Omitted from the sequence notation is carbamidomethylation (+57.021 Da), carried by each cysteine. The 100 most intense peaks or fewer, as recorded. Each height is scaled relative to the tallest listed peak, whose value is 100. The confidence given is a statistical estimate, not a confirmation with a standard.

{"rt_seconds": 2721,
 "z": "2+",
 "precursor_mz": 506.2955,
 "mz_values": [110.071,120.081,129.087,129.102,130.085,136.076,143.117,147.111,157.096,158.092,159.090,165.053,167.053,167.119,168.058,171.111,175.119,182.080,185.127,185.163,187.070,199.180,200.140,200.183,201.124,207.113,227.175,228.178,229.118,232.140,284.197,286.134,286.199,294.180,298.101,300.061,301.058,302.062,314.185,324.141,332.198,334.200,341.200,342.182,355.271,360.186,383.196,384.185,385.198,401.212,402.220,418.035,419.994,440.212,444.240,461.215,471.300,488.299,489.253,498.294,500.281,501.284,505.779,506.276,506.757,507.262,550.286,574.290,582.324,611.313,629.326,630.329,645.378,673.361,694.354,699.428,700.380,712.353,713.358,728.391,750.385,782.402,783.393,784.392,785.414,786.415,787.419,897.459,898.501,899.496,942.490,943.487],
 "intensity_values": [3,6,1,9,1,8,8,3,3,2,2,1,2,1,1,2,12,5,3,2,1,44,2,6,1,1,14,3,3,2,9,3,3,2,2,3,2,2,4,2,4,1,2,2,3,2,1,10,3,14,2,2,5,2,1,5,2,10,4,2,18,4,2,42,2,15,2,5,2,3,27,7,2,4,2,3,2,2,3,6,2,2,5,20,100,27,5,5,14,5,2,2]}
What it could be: {"LLGVEVPER": 0.99}
Chemical formula: C45H78N12O14
Monoisotopic mass: 1010.5760 Da
Backbone bonds with an ion: 7 of 8
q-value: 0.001
Neutral mass: 1010.576 Da
Ion assignments: {"175.119": "y1 +R", "401.212": "y3 +PE", "500.281": "y4 +V", "629.326": "y5 +E", "728.391": "y6 +V", "785.414": "y7 +G", "898.501": "y8 +L", "227.175": "b2 +LL", "284.197": "b3 +G", "158.092": "y1-NH3", "384.185": "y3-NH3", "611.313": "y5-H2O", "199.180": "a2", "129.102": "int(GV-CO)", "143.117": "int(LG-CO)", "157.096": "int(GV)", "171.111": "int(LG)", "201.124": "int(VE-CO)", "229.118": "int(VE)", "200.183": "a2 iso1", "228.178": "b2 iso1", "501.284": "y4 iso1", "630.329": "y5 iso1", "786.415": "y7 iso1", "787.419": "y7 iso2"}

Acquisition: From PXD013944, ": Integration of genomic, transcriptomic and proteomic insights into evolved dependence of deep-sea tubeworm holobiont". Experimental condition: organism: Paraescarpia echinospica with endosymbiont; material: trophosome; setting: deep-sea cold seep. Protein digestion was performed with trypsin. The instrument in this experiment was LTQ Orbitrap.